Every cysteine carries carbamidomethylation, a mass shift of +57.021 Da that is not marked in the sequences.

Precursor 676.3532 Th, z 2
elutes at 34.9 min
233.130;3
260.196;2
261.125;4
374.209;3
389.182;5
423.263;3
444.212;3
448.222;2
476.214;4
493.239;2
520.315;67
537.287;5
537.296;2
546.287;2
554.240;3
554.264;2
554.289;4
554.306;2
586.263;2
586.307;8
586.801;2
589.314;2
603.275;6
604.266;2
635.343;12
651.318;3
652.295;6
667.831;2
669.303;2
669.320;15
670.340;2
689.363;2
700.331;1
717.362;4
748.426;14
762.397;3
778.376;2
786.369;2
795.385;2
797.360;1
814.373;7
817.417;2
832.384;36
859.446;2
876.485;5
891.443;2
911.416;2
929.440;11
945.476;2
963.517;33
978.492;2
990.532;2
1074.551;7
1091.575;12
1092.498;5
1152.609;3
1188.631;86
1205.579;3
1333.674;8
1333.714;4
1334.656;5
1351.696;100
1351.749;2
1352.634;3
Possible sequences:
1) YPQSQIDPYIK (confidence 50%)
2) YPQSQLDPYIK (confidence 50%)
I/L variants: identical fragment masses.
Peak annotations (first sequence): 1351.70 -> parent | 1188.63 -> y10 | 520.32 -> y4 | 832.38 -> b7 | 963.52 -> y8 | 669.32 -> int PQSQID | 748.43 -> y6 | 1091.58 -> y9 | 635.34 -> y5 | 929.44 -> b8 | 586.31 -> y10-NH3(2+) | 814.37 -> b7-H2O | 1074.55 -> y9-NH3 | 389.18 -> b3 | 1092.50 -> b9 | 876.49 -> y7 | 537.29 -> y9-H2O(2+) | 261.13 -> b2 | 717.36 -> b6 | 476.21 -> b4 | 233.13 -> a2 | 374.21 -> int PYI | 1205.58 -> b10 | 423.26 -> y3 | 444.21 -> int SQID | 667.83 -> parent-NH3(2+) | 689.36 -> a6 | 604.27 -> b5 | 260.20 -> y2 | 911.42 -> b8-H2O | 586.26 -> b5-H2O | 546.29 -> y9(2+) | 448.22 -> a4 | 859.45 -> y7-NH3 | 700.33 -> b6-NH3

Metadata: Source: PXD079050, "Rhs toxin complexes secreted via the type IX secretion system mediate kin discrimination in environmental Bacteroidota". This sample is of Chryseobacterium nematophagum origin. Conditions of this sample: material: culture supernatant (secreted proteins); genotype: wild type; time: overnight culture; extract: TCA precipitation. Proteolysis: trypsin. The instrument used was timsTOF HT.